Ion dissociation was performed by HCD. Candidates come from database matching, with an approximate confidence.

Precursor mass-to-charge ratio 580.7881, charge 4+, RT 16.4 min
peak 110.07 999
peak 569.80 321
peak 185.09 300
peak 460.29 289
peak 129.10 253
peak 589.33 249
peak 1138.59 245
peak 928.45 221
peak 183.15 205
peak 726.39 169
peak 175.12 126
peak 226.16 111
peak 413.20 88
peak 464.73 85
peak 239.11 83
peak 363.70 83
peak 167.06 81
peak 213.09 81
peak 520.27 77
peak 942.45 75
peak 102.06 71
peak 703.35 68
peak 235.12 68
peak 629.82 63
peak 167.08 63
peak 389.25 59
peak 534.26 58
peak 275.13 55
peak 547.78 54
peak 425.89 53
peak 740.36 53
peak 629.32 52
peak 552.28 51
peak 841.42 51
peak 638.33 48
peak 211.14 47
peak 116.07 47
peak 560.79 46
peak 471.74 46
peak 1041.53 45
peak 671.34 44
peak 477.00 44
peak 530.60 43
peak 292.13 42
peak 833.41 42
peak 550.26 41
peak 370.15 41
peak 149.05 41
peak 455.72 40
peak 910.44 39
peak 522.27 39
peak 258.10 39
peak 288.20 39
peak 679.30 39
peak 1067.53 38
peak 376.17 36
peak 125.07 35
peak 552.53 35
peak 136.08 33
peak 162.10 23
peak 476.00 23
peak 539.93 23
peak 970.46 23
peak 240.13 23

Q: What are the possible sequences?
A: DPPKTHMTHHPISDHEATLR (confidence 0.99)

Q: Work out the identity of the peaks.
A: 102.06 [immonium E]; 110.07 [immonium H]; 175.12 [y1]; 183.15 [internal PI-CO]; 185.09 [a2]; 211.14 [internal PI]; 213.09 [b2]; 226.16 [internal PK]; 235.12 [internal HP]; 239.11 [internal TH]; 275.13 [internal HH]; 288.20 [y2]; 292.13 [b3-H2O]; 363.70 [y6++]; 370.15 [internal THM]; 376.17 [internal THH]; 389.25 [y3]; 413.20 [internal PISD]; 425.89 [y11+++]; 455.72 [y8-H2O++]; 460.29 [y4]; 464.73 [y8++]; 550.26 [internal PISDH]; 560.79 [y10-H2O++]; 569.80 [y10++]; 589.33 [y5]; 629.32 [y11-H2O++]; 629.82 [y11-H2O++ M+1]; 638.33 [y11++]; 679.30 [internal PISDHE]; 703.35 [y18+++]; 726.39 [y6]; 740.36 [b13++]; 841.42 [y7]; 910.44 [y8-H2O]; 928.45 [y8]; 1041.53 [y9]; 1138.59 [y10]

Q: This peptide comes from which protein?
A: HLA class I histocompatibility antigen, A alpha chain (HLA-A, P04439), residues 207 to 226 (other genes whose proteins hold it: 1).